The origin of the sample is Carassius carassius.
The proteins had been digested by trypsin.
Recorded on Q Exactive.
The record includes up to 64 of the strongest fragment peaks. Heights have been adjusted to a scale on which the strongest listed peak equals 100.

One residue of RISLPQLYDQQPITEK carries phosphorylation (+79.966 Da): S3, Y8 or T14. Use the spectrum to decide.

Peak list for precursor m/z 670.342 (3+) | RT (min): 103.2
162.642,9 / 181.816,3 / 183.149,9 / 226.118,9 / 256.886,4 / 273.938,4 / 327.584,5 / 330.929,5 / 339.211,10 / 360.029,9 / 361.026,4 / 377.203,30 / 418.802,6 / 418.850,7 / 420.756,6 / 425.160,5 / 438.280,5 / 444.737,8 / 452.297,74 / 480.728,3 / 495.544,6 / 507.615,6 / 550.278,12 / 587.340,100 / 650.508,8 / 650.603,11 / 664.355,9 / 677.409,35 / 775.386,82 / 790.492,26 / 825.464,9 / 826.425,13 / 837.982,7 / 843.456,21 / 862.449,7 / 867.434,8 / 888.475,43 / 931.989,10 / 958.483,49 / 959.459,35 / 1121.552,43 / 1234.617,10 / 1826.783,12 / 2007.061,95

The modification is placed on S3, which gives RIS[Phospho]LPQLYDQQPITEK. The modification must be on S3, not on Y8, to fit b6 at 775.386, b7 at 888.475 and y9 at 1121.552. y5 at 587.340, b6 at 775.386 and y8 at 958.483 will fit S3 but will not fit T14.

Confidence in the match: 99%
Peak annotations:
y3 377.203
y5 587.340
y7 843.456
y8 958.483
y9 1121.552
b4 550.278
b6 775.386
b7 888.475
b7++ 444.737
b14++ 867.434
y7-NH3 826.425
b3-H3PO4 339.211
b4-H3PO4 452.297
b6-H3PO4 677.409
b7-H3PO4 790.492
PQ internal 226.118